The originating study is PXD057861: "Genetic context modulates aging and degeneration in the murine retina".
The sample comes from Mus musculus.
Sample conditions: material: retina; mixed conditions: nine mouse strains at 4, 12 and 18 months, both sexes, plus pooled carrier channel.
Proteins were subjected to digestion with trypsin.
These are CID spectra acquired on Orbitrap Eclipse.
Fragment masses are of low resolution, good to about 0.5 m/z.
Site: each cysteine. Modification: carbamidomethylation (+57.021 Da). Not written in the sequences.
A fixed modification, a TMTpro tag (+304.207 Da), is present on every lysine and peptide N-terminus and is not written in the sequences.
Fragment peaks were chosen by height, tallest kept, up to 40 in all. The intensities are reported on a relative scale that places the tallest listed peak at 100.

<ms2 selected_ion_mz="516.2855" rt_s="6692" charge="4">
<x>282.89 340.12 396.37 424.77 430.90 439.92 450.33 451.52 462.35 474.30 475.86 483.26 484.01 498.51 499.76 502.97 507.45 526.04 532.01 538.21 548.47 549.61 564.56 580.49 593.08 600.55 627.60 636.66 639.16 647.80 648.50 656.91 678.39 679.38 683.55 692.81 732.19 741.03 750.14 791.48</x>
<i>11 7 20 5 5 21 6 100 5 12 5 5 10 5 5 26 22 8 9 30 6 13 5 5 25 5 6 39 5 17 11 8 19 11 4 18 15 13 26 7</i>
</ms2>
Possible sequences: {"EEDLSSFSIADLK": "99%"}
Mods: only the fixed ones; Elemental formula: C79[13C]14H150N16[15N]4O31; Intensity explained: 52%; Bonds covered: 9 of 12; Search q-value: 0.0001; Species: Mus musculus; Order not fixed by the main ion series: E1-D3, A10-D11
Peaks accounted for: {"y1": 451.52, "y9++": 636.66, "b11++": 750.14, "y8++": 593.08, "b3": 678.39, "b10++ or y10++": 692.81, "y7++": 549.61, "b11-H2O++": 741.03, "b6-H2O++": 474.30, "b9++": 656.91, "b4": 791.48, "y2": 564.56, "y6++": 475.86, "b8++": 600.55, "b6++": 483.26}